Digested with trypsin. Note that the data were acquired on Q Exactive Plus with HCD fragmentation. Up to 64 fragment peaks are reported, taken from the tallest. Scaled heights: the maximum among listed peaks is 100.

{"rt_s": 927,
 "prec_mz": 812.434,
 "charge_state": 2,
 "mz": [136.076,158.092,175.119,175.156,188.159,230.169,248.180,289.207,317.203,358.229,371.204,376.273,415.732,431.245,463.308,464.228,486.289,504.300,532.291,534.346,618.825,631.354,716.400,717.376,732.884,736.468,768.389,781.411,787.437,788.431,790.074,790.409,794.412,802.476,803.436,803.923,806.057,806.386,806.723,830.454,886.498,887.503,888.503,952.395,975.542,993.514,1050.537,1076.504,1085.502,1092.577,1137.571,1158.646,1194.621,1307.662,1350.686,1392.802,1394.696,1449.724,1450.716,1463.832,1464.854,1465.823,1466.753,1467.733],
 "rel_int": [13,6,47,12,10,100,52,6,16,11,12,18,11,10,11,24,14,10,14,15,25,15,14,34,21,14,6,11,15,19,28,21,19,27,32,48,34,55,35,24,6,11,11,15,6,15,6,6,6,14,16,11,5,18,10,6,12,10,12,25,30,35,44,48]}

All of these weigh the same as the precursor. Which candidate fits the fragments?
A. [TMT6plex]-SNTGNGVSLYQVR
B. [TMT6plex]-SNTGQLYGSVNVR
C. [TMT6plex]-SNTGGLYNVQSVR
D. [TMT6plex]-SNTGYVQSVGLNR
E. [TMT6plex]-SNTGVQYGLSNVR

B = [TMT6plex]-SNTGQLYGSVNVR.

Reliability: 99%
Peak labels:
m/z 230.169: intact tag
m/z 803.923: precursor-NH3²⁺
m/z 175.119: y1
m/z 717.376: b5
m/z 803.436: precursor-H2O²⁺
m/z 830.454: b6
m/z 794.412: y7
m/z 1307.662: y12
m/z 1137.571: b9
m/z 317.203: b1
m/z 631.354: y6
m/z 993.514: b7
m/z 532.291: b3
m/z 1092.577: y10
m/z 136.076: imm Y
m/z 371.204: y3-NH3
m/z 504.300: a3
m/z 431.245: b2
m/z 1350.686: b11
m/z 158.092: y1-NH3
m/z 1050.537: b8
m/z 289.207: a1